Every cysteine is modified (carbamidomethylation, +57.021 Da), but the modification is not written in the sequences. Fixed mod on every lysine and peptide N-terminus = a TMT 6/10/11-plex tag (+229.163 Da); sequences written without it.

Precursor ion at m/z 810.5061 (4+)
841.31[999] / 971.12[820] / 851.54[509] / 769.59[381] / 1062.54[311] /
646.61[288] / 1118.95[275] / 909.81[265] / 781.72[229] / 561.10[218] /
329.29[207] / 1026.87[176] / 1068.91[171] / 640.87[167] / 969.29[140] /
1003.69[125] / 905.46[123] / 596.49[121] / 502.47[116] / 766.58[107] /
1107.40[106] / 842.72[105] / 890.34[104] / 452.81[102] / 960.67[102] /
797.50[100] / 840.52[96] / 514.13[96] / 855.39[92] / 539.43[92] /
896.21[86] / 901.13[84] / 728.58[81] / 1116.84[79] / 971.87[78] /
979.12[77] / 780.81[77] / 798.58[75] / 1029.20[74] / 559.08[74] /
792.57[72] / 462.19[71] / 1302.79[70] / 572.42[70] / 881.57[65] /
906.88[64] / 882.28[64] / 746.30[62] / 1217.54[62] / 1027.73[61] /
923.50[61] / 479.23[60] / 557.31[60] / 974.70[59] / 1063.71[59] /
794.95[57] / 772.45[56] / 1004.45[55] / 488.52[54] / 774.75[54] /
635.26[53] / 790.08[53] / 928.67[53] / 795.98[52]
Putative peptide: VPIGPNPVLADQQPLSKPKPVK
Estimated probability: 99%
Modifications: only the fixed ones; Formula: C139[13C]16H260N32[15N]4O37; Calculated monoisotopic mass: 3237.9988 Da; Mass error: -1.1 ppm; Matched intensity: 50%; Cleavages seen: 12 of 21; Measured neutral mass: 3237.995 Da; Residues the ladder does not order: P2-I3, P5-V8, A10-D11, L15-S16, P18-K19, P20-K22
Identified fragments: 329.29: b1 | 502.47: b8++ | 514.13: y5++ | 539.43: b3 | 572.42: y3 | 596.49: b4 | 646.61: y11+++ | 792.57: y8++ | 841.31: y9++ | 890.34: b19+++ | 901.13: y19+++ | 905.46: y10++ | 928.67: b16++ | 969.29: y11++ | 971.12: y21+++ | 1003.69: b8 | 1026.87: y5 or y12++ | 1062.54: y13++ | 1107.40: b17++ | 1116.84: b9 | 1118.95: y14++ | 1302.79: b11

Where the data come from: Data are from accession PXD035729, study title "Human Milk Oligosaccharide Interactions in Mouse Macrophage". Organism: Mus musculus. Experimental condition: strain: RAW 264.7; material: macrophage cells; extract: streptavidin enrichment of probe-crosslinked proteins. The peptides result from digestion with trypsin. Method used for fragmentation: CID. Fragments were measured at unit resolution, so match them within 0.5 m/z.